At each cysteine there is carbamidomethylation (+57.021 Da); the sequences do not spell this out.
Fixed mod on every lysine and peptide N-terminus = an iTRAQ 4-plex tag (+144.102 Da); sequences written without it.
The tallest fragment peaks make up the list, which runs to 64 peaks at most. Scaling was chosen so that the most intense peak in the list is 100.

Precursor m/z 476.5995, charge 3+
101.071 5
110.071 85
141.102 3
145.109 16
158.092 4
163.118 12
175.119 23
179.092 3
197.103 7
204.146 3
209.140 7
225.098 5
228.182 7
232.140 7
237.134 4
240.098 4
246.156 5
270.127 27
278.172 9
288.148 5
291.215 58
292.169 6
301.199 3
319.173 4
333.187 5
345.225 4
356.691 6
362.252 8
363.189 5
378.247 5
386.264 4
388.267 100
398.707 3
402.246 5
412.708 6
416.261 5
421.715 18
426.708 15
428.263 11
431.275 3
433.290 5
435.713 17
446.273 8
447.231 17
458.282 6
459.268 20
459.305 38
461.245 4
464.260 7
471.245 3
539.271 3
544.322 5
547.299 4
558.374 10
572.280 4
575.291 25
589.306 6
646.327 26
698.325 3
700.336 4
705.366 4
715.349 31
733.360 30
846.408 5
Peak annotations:
291.215,y1
388.267,y2
459.305,y3
558.374,y4
232.140,b1
319.173,b2
447.231,b3
575.291,b4
646.327,b5
733.360,b6
435.713,b7++
715.349,b6-H2O
426.708,b7-H2O++
204.146,a1
547.299,a4
705.366,a6
197.103,internal SH-CO
209.140,internal HV-CO
225.098,internal SH
237.134,internal HV
101.071,imm Q
110.071,imm H
145.109,tag ion
Best hit: SSQQASHVAPK (confidence 99%)
PTMs: only the fixed ones; Chemical formula: C55[13C]6H102N18[15N]2O19; Calculated monoisotopic mass: 1426.7772 Da; Error: -0.4 ppm; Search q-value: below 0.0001; Source protein: Ceruloplasmin (Cp, G3X8Q5); Protein's organism: Mus musculus; Neutral mass: 1426.777 Da; Order taken from the database: none

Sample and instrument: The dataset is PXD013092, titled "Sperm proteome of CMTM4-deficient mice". This one is from Mus musculus. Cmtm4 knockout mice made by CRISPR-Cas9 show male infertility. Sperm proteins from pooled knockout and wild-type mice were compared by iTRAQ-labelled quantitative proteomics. Sample details: material: sperm; itraq mix: Cmtm4 knockout and wild type. Proteolysis was carried out with trypsin. The instrument in this experiment was Q Exactive.